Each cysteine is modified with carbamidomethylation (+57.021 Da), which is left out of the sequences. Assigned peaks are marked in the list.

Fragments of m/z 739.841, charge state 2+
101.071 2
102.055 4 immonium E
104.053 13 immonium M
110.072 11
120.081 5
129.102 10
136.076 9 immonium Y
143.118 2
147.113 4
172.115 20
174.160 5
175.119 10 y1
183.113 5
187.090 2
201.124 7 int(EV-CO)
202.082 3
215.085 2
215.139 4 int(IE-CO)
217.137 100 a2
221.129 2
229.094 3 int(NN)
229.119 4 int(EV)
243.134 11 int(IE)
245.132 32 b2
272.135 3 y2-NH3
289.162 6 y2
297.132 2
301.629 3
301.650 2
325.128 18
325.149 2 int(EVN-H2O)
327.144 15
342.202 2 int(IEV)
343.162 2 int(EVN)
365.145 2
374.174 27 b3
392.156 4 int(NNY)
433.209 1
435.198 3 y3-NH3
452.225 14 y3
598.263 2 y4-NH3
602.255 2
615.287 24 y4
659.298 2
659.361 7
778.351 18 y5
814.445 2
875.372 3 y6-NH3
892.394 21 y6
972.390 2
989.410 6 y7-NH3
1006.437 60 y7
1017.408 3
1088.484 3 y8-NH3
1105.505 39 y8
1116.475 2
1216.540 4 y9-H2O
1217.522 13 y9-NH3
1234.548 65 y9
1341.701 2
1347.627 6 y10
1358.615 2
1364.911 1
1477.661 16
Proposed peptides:
1. MIEVNNYYYNR - 0.99
Modifications: none
Molecular formula: C66H95N17O20S
Monoisotopic mass: 1477.6660 Da
Specificity: one end was not made by the enzyme

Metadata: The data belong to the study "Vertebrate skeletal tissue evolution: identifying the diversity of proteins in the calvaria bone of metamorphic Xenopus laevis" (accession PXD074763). The sample was obtained from Xenopus laevis. Recorded for this sample: material: calvaria bone (frontoparietal); time: stage NF60 (metamorphic tadpole). Digested with trypsin. Measured on Q Exactive HF-X. Charge deconvolution was applied to those fragments whose charge was readable.